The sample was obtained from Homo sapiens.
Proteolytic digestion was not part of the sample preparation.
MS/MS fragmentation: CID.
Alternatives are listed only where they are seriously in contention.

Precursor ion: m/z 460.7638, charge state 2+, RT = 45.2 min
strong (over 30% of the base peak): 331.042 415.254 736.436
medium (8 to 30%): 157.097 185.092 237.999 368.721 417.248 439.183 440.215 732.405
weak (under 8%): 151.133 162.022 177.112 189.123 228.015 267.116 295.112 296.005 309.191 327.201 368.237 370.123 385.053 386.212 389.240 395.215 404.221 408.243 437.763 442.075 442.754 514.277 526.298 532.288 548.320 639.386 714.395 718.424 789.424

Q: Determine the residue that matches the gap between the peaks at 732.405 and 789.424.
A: Here the gap is 57.019, a match for glycine (G) with its residue mass of 57.021.

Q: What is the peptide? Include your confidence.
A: SPPLHSLGL (very high)

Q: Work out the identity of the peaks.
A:
a2: 157.097
b2: 185.092
y2: 189.123
y7^2: 368.721
b8-H2O^2: 386.212
y4: 389.240
b8^2: 395.215
y8-H2O^2: 408.243
y8^2: 417.248
b5-H2O: 514.277
y5: 526.298
b5: 532.288
internal PLHSL: 548.320
y6: 639.386
b7-H2O: 714.395
y7-H2O: 718.424
b7: 732.405
y7: 736.436
b8: 789.424

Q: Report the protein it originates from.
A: Stabilin-1 (STAB1, Q9NY15), residues 1918 to 1926.

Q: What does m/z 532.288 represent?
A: m/z: 532.288 | Ion: b5 | Description: the first 5 residues (SPPLH), charge 1+

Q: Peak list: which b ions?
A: b2, b5, b7 and b8.

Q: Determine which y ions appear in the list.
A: y2, y4, y5, y6, y7 and y8.